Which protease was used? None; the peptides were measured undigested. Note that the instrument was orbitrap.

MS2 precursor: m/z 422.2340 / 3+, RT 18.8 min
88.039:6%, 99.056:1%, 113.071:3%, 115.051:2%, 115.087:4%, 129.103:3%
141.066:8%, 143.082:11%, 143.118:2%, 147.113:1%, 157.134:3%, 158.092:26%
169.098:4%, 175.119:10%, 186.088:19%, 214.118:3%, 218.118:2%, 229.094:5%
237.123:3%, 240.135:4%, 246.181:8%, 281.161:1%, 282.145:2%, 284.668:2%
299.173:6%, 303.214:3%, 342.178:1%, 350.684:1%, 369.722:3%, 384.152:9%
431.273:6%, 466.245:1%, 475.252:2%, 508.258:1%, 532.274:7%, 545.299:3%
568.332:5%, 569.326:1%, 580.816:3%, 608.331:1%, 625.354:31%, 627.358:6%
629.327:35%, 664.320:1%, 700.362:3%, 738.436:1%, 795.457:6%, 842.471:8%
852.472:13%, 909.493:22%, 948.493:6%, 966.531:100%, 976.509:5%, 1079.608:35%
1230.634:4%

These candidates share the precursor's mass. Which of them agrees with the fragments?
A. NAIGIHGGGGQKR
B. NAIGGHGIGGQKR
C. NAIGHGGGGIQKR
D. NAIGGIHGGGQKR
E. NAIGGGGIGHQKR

Which one? E, NAIGGGGIGHQKR.

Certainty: secure
Interpreted peaks:
  115.05 internal GG
  158.09 a2
  175.12 y1
  186.09 b2
  229.09 internal GGGG
  281.16 b3-H2O
  282.15 b3-NH3
  284.67 y4++
  299.17 b3
  303.21 y2
  369.72 y6++
  431.27 y3
  475.25 y10-NH3++
  568.33 y4
  608.33 y5-NH3
  625.35 y5
  738.44 y6
  795.46 y7
  852.47 y8
  909.49 y9
  966.53 y10
  1079.61 y11